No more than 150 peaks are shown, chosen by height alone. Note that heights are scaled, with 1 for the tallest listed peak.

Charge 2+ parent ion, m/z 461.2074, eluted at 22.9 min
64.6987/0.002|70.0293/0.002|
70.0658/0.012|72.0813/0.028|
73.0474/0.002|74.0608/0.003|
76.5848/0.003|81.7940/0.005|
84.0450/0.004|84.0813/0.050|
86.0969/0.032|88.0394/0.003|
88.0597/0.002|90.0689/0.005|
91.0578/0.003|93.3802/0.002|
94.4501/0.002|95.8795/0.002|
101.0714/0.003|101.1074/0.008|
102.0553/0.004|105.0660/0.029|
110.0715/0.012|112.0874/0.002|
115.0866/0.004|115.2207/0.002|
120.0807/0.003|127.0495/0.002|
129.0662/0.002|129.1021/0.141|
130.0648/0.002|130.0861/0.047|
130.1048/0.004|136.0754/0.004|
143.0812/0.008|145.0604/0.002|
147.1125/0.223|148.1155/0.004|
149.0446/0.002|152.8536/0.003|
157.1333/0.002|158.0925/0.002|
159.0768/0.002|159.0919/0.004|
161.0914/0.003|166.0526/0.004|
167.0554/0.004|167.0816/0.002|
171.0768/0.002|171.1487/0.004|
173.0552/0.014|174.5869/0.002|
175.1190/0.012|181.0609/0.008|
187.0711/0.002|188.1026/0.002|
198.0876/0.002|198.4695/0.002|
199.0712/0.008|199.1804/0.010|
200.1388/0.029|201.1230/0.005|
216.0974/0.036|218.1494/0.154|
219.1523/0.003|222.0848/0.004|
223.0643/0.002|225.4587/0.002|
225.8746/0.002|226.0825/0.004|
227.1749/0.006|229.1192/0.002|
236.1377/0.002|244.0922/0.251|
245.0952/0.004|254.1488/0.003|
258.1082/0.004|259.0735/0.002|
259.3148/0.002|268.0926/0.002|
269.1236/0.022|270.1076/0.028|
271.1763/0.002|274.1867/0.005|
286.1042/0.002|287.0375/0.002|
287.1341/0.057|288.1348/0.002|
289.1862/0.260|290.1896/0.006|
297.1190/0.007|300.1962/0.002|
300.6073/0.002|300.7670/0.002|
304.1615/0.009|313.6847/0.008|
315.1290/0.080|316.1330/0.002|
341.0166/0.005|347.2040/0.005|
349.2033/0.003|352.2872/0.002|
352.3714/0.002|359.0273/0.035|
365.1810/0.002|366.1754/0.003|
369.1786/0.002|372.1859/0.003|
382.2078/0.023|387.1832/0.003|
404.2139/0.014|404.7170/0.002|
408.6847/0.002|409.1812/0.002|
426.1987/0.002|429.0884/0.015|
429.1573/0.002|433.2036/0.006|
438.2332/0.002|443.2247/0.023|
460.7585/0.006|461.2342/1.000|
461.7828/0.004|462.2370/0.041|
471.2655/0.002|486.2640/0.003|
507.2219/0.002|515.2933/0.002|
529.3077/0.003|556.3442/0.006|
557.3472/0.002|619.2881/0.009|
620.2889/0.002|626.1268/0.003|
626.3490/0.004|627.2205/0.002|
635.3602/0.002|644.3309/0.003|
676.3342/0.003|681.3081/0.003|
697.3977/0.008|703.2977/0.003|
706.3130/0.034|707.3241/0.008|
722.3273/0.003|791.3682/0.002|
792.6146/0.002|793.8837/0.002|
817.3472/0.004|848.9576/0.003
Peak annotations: 287.13 y2-NH3, 216.10 b2, 706.31 y5, 175.12 y1, 619.29 y4, 304.16 y2, 199.07 b2-NH3, 433.20 y3, 102.06 Imm-E, 84.05 Imm-E-H2O, 159.09 Imm-W, 817.35 y6-NH3, 101.07 Imm-Q, 408.68 y6-H2O^2+, 112.09 Imm-R-NH3, 288.13 y2-NH3 isotope, 158.09 y1-NH3, 620.29 y4 isotope, 286.10 b3-NH3, 198.09 b2-H2O, 188.10 a2, 409.18 y6-NH3^2+
Rank 1: SQSWEER
Conf.: good
Alternatives: none close
Mods: none | Monoisotopic mass: 920.3988 Da | Error: +1.6 ppm | Protein match: GRB10-interacting GYF protein 2 (GIGYF2, Q6Y7W6) | Species: Homo sapiens | Residues the ladder does not order: S1-Q2

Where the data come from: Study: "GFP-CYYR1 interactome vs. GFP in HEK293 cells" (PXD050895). organism=Homo sapiens. Sample details: strain: HEK293; material: cell lysate; extract: GFP-Trap affinity pull-down. The proteins were cleaved with trypsin. Peptides were fragmented with HCD and the spectra were recorded on Q Exactive HF-X.